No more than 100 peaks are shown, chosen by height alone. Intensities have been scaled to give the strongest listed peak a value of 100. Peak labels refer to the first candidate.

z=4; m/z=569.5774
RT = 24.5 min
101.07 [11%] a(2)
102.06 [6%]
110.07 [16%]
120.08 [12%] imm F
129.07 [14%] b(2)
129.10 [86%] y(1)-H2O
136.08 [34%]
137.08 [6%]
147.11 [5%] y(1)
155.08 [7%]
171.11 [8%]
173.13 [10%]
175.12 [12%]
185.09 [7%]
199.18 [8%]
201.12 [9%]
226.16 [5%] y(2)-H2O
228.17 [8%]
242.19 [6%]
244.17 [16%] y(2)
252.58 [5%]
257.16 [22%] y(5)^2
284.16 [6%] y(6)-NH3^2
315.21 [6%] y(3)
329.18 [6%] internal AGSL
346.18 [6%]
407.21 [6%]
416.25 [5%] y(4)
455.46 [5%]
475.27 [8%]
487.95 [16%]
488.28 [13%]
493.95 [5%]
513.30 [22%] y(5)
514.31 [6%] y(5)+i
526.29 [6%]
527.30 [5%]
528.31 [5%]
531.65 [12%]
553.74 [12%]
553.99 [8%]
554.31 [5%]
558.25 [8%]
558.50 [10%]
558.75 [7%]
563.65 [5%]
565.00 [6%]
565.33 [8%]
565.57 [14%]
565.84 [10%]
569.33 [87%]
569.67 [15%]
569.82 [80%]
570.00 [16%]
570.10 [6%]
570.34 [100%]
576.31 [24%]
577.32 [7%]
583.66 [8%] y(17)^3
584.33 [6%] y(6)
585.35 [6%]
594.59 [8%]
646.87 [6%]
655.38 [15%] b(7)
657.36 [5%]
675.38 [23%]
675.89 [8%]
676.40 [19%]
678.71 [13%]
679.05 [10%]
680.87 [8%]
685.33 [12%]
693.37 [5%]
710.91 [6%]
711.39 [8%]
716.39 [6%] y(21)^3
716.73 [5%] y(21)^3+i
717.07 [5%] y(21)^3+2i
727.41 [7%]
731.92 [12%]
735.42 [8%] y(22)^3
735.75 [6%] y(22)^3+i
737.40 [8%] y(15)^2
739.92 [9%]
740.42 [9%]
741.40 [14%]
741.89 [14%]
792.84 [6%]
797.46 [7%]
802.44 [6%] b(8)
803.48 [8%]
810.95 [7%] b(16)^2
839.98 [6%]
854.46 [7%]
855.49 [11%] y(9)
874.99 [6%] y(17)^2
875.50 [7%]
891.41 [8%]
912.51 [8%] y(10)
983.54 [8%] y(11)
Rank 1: AGADIVKFQSFKAGSLAAPTAPK [90%]
PTMs: none; Chemical formula: C104H167N27O30; Precursor mass error: +19.0 ppm; Backbone bonds with an ion: 15 of 22; Order not fixed by the main ion series: A3-V6, Q9-K12, S15-L16

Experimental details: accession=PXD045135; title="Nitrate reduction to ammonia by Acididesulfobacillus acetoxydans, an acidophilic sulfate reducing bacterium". The material is from Acididesulfobacillus acetoxydans. Sample details: strain: DSM 29876; material: cells; medium: anoxic basal medium with glycerol and yeast extract; time: mid-exponential phase; treatment: sulfate as electron acceptor (20 mM sulfate). Enzymatic digestion was performed using trypsin. For these measurements the instrument was Orbitrap Exploris 480 and fragmentation was done by HCD.